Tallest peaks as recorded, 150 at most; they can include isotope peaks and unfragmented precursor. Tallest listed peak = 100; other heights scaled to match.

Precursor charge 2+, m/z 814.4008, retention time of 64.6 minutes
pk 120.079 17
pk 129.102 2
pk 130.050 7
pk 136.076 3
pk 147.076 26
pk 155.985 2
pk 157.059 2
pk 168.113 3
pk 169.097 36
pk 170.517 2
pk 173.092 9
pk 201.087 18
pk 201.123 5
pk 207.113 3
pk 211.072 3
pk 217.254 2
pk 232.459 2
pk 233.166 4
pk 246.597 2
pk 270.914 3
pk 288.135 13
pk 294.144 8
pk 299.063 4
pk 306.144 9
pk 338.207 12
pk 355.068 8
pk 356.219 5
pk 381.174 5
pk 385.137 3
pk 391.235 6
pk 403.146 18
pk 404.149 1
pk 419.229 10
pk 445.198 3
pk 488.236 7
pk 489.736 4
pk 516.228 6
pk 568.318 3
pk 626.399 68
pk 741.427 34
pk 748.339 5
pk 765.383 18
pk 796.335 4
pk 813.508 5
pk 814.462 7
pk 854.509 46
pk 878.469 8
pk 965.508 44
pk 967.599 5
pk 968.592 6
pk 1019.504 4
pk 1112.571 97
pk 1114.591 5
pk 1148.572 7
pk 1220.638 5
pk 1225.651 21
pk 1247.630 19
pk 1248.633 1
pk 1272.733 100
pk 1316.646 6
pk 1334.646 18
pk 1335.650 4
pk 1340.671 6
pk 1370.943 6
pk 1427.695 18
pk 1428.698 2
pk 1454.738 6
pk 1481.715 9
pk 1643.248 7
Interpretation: AESDIFSIREVSFQ (very strong, 99%)
Modified residues: none
Elemental formula: C72H110N18O25
Theoretical neutral mass: 1626.7890 Da
Cleavages seen: 12 of 13
Source protein: Complement component 1 Q subcomponent-binding protein, mitochondrial (C1QBP, Q07021)
Residues: 199-212
Measured neutral mass: 1626.787 Da
Order taken from the database: A1-E2
What each peak is:
m/z 1112.571: y(9)
m/z 965.508: y(8)
m/z 147.076: y(1)
m/z 1225.651: y(10)
m/z 1247.630: b(11)
m/z 403.146: b(4)
m/z 201.087: b(2)
m/z 1334.646: b(12)
m/z 765.383: y(6)
m/z 1427.695: y(12)
m/z 120.079: immonium F
m/z 173.092: a(2)
m/z 1481.715: b(13)
m/z 878.469: y(7)
m/z 294.144: y(2)
m/z 130.050: y(1)-NH3
m/z 1148.572: b(10)
m/z 488.236: a(5)
m/z 516.228: b(5)
m/z 1340.671: y(11)
m/z 1316.646: b(12)-H2O
m/z 381.174: y(3)
m/z 201.123: int(SI)
m/z 1019.504: b(9)
m/z 1335.650: b(12) isotope
m/z 385.137: b(4)-H2O
m/z 1428.698: y(12) isotope
m/z 404.149: b(4) isotope
m/z 1248.633: b(11) isotope

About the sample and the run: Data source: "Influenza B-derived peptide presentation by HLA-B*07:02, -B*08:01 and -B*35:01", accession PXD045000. Material from Homo sapiens was analysed. Experimental condition: strain: C1R.B*07:02; material: B-lymphoblastoid cells; genotype: transfected with HLA-B*07:02; treatment: uninfected; extract: HLA class I peptides immunopurified with W6/32 antibody; fraction: pool 7. Was there a digestion step? No, the peptides were measured without protease treatment. The data come from Q Exactive.